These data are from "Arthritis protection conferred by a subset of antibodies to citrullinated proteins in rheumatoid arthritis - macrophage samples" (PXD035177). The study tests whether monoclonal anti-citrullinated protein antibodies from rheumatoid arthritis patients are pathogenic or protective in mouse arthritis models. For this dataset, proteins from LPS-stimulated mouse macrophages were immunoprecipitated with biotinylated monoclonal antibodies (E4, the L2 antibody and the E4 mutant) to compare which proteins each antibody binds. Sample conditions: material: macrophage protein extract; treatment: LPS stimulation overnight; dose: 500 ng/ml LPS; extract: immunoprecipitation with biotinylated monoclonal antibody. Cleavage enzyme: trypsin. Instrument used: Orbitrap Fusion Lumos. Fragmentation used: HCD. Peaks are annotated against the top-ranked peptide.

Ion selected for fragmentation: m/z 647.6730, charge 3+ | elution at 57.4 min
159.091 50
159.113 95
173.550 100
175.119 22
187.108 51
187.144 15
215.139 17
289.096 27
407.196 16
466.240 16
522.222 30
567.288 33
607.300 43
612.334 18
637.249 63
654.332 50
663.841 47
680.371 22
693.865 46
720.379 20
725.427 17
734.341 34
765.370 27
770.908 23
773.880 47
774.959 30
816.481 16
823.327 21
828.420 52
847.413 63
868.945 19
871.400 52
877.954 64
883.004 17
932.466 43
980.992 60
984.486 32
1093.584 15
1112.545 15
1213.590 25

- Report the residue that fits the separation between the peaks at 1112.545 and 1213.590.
  Observed difference: 101.045. Matching residue: threonine (T). Residue mass: 101.048.

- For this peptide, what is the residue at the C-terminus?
  Arginine, written R.

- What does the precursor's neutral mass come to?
  (m/z − 1.00728) × 3 = 1939.997 Da.

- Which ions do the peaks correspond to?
  175.12	y1 +R
734.34	y7
871.40	y8 +H
984.49	y9 +L
1112.55	y10 +Q
1213.59	y11 +T
607.30	y11^2+
663.84	y12^2+ +L
720.38	y13^2+ +L
770.91	y14^2+ +T
828.42	y15^2+ +D
877.95	y16^2+ +V
187.11	b2 +SV
868.95	y16-18^2+
159.11	a2
187.14	internal TL-28
215.14	internal TL
466.24	internal QLHS

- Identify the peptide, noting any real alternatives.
  SVVDTLLTQLHSSQDAAR [very strong, 99%]